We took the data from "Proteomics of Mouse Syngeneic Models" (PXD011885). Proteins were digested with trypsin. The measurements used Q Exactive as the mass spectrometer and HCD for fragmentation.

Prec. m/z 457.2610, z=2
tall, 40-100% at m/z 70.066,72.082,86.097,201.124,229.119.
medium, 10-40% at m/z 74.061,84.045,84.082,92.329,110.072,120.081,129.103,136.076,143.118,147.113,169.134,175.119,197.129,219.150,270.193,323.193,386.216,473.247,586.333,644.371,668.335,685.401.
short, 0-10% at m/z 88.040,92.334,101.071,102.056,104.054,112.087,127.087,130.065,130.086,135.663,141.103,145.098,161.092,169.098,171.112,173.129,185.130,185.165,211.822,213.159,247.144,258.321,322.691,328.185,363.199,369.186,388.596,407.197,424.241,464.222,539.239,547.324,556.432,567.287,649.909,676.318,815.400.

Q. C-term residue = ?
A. R, that is, arginine.

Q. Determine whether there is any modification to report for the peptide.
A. No, nothing to report.

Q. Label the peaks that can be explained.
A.
86.097 imm(L/I)
70.066 imm(P)
72.082 imm(V)
201.124 a2
229.119 b2
586.333 y5
473.247 y4
175.119 y1
685.401 y6
386.216 y3
185.165 LV-28 internal
328.185 b3
88.040 a1
112.087 imm(R-17)
213.159 LV internal
369.186 y3-17

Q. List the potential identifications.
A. DLVLSPNR
Conf.: confident
Other possibilities: none found

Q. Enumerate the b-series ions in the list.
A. b2 and b3.